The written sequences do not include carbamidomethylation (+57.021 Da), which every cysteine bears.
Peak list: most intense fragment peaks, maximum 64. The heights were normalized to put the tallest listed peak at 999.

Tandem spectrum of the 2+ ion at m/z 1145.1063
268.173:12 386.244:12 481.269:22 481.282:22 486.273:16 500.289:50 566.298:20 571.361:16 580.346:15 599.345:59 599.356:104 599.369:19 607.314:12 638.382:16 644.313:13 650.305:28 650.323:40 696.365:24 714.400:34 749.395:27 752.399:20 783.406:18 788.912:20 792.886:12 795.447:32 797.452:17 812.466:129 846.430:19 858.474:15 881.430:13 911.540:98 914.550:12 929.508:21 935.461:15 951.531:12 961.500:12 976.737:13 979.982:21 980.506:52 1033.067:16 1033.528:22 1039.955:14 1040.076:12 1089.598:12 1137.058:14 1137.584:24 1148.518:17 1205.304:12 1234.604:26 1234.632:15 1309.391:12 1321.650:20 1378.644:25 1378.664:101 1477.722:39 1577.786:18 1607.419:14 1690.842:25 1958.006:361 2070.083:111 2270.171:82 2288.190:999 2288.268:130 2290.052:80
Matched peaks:
y6: 650.323
y7 +V: 749.395
y10 +VNA: 1033.528
y12 +SN: 1234.604
y13 +S: 1321.650
y14 +G: 1378.664
y15 +V: 1477.722
y16²⁺ +V: 788.912
y17 +N: 1690.842
y20 +PAV: 1958.006
b5: 500.289
b6 +V: 599.356
b8 +NV: 812.466
b9 +V: 911.540
b7-NH3: 696.365
b8-NH3: 795.447
b10-NH3: 951.531
a6: 571.361
int PAVNVV: 580.346
Suggested sequence: FALPAVNVVGSSNVNAVMETAAK, very strong
Chemical formula: C100H165N27O32S; Precursor error: +6.4 ppm; Bond coverage: 11 of 22; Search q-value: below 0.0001; Observed mass: 2288.198 Da; Order not fixed by the main ion series: F1-L3, P4-A5, S12-N13, V14-A16, M18-K23

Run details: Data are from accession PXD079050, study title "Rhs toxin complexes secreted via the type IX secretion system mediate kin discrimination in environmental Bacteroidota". Sample species: Chryseobacterium nematophagum. Conditions of this sample: material: culture supernatant (secreted proteins); time: overnight culture; extract: TCA precipitation. The protease here was trypsin. Instrument: timsTOF HT.